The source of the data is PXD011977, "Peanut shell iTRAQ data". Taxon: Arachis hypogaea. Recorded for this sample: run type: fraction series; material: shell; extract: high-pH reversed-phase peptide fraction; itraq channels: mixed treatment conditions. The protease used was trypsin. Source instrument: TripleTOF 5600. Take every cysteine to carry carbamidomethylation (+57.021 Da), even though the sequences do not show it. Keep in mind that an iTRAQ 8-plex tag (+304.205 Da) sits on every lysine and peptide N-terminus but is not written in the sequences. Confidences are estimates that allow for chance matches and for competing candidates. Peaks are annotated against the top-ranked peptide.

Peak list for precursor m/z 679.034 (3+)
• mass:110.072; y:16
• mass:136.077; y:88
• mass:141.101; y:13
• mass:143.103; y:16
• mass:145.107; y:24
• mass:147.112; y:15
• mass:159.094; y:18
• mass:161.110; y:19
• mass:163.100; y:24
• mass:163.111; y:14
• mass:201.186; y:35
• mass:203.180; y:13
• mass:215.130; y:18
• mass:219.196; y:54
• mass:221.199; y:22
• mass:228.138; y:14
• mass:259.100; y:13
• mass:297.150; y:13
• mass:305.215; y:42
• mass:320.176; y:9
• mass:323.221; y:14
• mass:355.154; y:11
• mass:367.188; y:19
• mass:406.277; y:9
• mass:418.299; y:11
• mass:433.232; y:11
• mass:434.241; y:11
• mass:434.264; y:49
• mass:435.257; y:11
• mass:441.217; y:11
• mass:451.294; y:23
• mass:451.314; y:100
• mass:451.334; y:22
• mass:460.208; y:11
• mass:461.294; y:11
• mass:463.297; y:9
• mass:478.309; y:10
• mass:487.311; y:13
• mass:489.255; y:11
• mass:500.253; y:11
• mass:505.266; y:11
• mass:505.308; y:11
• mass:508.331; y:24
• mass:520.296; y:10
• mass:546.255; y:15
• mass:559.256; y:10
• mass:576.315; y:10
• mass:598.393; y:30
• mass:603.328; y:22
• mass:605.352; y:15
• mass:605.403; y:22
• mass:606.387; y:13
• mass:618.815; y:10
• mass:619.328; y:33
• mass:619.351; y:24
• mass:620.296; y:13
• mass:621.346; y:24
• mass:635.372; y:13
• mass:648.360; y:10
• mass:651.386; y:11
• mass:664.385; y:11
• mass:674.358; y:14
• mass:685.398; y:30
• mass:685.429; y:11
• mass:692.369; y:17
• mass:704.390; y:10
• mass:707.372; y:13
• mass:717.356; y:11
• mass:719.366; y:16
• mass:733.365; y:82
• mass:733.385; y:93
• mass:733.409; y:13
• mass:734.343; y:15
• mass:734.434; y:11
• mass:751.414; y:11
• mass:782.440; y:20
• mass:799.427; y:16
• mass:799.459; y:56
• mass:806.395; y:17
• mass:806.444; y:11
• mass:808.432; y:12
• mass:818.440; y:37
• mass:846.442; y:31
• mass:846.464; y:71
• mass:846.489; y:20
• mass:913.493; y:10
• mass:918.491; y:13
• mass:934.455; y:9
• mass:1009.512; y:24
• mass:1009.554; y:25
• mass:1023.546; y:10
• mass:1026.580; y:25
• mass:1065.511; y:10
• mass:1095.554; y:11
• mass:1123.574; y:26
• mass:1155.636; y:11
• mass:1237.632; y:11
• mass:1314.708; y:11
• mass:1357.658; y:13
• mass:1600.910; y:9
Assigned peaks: 136.077: immonium Y, 451.314: y1, 598.393: y2, 619.328: b3, 685.429: y3, 733.385: b4, 782.440: y4-NH3, 799.459: y4, 846.464: b5, 1009.512: b6, 1009.554: y6-NH3, 1026.580: y6, 1123.574: b7
Top hit: EANNLYNLNSFK
Probability correct: 99%
Lower-ranked matches: n/a
PTMs: only the fixed ones | Elemental formula: C77[13C]14H143N23[15N]2O27 | Cleavages seen: 9 of 11 | Measured neutral mass: 2034.080 Da